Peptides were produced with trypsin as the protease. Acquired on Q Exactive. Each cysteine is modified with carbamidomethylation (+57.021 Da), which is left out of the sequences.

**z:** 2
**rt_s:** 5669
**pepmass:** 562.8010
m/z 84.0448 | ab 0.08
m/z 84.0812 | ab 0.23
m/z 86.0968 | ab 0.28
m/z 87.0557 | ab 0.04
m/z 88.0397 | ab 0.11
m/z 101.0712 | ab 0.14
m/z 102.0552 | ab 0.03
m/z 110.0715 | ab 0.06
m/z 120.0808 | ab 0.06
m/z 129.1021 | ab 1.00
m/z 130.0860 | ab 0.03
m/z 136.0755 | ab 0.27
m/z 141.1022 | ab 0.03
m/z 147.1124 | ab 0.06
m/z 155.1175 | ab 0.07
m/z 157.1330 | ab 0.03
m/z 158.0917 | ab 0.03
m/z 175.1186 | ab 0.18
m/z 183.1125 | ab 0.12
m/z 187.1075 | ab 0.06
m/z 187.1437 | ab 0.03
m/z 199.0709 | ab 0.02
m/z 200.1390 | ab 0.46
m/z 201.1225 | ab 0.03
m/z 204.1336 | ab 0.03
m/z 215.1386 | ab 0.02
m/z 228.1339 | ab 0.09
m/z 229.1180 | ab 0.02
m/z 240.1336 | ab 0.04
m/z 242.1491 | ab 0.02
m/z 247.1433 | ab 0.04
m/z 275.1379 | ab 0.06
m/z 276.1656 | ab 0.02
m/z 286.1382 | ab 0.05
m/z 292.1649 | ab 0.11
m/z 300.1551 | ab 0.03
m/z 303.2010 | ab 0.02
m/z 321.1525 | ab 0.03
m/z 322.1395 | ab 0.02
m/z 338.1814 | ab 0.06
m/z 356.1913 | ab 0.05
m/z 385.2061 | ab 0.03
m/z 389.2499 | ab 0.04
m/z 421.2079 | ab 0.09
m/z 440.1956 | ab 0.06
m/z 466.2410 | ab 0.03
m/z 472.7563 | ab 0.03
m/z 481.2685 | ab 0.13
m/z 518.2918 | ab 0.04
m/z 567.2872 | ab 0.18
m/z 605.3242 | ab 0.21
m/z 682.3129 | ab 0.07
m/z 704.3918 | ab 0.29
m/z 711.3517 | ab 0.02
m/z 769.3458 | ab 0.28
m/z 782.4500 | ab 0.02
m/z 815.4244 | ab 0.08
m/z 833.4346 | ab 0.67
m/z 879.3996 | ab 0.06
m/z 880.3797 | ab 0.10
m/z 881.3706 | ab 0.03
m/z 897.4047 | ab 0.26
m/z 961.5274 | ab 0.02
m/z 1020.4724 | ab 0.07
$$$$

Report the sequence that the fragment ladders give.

A neutral mass of 1123.587 Da follows from the precursor at m/z 562.8010 with charge 2+.

y series, read from the C-terminus, beginning at water plus a proton (19.018):
y1 175.1186: +156.1008 = R
y2 276.1656: +101.0470 = T
y3 389.2499: +113.0843 = L/I
y4 518.2918: +129.0419 = E
y5 605.3242: +87.0324 = S
y6 704.3918: +99.0676 = V
y7 833.4346: +129.0428 = E
y8 961.5274: +128.0928 = K
Step from the last y ion to MH+: 163.07 = Y

Series: b; read from: N-terminus; start: a proton (1.007):
b2 292.1649: +291.1576 = a gap that may be K + Y (this step gives no order)
b3 421.2079: +129.0430 = E

For the matched peptide, YKEVSELTR, the calculated mass is 1123.587 Da. The ladders do not distinguish L from I.

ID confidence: very high, 99%
Annotation: [(833.4346, "y7"), (704.3918, "y6"), (86.0968, "Imm-L/I"), (136.0755, "Imm-Y"), (84.0812, "Imm-K-NH3"), (605.3242, "y5"), (175.1186, "y1"), (481.2685, "y8²⁺"), (292.1649, "b2"), (421.2079, "b3"), (84.0448, "Imm-E-H2O"), (815.4244, "y7-H2O"), (275.1379, "b2-NH3"), (518.2918, "y4"), (389.2499, "y3"), (158.0917, "y1-NH3"), (472.7563, "y8-NH3²⁺"), (102.0552, "Imm-E"), (276.1656, "y2"), (961.5274, "y8")]
Probably co-isolated: NLQSDTQYR (2+), giving b2 228.1339, y2 338.1814, b3 356.1913, y3 466.2410, y4 567.2872, y5 682.3129, y6 769.3458, y7 897.4047